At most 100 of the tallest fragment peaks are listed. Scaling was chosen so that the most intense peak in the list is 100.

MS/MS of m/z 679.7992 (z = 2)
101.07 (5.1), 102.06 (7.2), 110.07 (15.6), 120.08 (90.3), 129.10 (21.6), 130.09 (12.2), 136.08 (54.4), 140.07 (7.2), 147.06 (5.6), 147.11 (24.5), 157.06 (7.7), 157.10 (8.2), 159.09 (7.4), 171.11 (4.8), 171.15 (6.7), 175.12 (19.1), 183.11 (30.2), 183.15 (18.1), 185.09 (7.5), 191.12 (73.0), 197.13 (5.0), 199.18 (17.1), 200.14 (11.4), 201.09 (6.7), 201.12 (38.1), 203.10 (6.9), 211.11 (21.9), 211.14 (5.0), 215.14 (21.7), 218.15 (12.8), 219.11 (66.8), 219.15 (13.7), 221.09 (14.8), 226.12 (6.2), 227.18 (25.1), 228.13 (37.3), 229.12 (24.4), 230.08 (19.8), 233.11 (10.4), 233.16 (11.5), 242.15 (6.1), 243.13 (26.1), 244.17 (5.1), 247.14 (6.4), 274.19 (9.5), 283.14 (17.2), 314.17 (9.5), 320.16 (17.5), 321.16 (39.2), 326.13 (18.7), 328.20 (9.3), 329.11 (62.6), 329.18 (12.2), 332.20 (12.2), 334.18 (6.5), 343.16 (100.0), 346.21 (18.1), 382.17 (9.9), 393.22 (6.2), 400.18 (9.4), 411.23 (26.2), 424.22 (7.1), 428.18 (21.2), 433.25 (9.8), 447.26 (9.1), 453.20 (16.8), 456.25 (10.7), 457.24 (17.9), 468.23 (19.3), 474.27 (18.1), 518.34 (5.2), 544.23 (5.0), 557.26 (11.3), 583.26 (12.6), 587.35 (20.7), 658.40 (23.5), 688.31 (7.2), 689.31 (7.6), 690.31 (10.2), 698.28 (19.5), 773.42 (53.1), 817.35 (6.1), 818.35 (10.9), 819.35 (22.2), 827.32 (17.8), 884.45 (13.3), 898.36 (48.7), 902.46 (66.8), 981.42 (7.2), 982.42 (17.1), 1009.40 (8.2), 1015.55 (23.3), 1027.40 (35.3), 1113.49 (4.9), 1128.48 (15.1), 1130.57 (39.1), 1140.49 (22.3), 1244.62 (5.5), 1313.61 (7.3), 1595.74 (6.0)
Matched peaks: {"147.11": "y1", "321.16": "y2", "468.23": "y3", "583.26": "y4", "698.28": "y5", "827.32": "y6", "898.36": "y7", "1027.40": "y8", "1140.49": "y9", "219.11": "b2", "332.20": "b3", "129.10": "y1-18", "130.09": "y1-17", "1009.40": "y8-18", "191.12": "a2", "314.17": "int. LEA", "102.06": "immonium E", "120.08": "immonium F"}
Call: AFLEAEDDFC[Propionamide]K
Estimated confidence: likely
Observed mass: 1357.584 Da

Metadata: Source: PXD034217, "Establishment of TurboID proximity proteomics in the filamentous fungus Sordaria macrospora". Sample species: Sordaria macrospora. Recorded for this sample: material: mycelium; medium: Sordaria Westergaard's medium with 50 nM biotin and 40 mg/L arginine; time: 4 days growth; treatment: biotin boost 10 µM, 30 min; extract: biotin affinity purification (Strep-Tactin). Peptides were generated by digestion with trypsin. The instrument was Q Exactive HF. Note that fragments of known charge are reported as if singly charged.